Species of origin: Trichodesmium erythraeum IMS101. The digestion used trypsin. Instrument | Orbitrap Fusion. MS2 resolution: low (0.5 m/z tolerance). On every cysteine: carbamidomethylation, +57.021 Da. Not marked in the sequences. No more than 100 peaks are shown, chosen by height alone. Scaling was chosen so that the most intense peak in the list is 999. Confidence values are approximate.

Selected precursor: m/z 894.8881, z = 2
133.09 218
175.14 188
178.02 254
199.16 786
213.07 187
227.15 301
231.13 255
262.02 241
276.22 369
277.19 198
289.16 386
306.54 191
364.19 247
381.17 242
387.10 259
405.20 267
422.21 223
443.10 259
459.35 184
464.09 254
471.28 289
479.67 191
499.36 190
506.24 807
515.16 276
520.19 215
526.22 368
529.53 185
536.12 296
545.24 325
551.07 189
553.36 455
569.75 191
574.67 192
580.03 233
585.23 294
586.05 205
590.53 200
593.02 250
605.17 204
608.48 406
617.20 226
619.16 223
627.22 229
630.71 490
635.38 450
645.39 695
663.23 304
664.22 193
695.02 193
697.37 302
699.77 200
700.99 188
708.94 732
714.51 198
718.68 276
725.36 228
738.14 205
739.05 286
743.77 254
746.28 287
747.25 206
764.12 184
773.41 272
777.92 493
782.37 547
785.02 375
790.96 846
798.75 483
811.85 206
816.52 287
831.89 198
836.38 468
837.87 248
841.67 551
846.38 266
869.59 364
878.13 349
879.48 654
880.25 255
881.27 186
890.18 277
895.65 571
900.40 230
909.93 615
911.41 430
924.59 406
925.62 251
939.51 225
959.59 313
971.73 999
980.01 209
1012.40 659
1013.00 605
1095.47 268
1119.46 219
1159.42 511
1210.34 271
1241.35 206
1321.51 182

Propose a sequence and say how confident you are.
{"LICQDM(ox)TEFETEEK": "99%"}

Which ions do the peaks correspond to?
{"199.16": "a2", "227.15": "b2", "276.22": "y2", "387.10": "b3 or y3-H2O", "405.20": "y3", "506.24": "y4", "515.16": "b4", "617.20": "y5-H2O", "635.38": "y5", "782.37": "y6", "911.41": "y7", "1012.40": "y8", "1159.42": "y9"}

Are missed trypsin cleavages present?
The peptide contains none.

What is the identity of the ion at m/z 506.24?
You are looking at y4 at m/z 506.24, which corresponds to the last 4 residues (TEEK), charge 1+.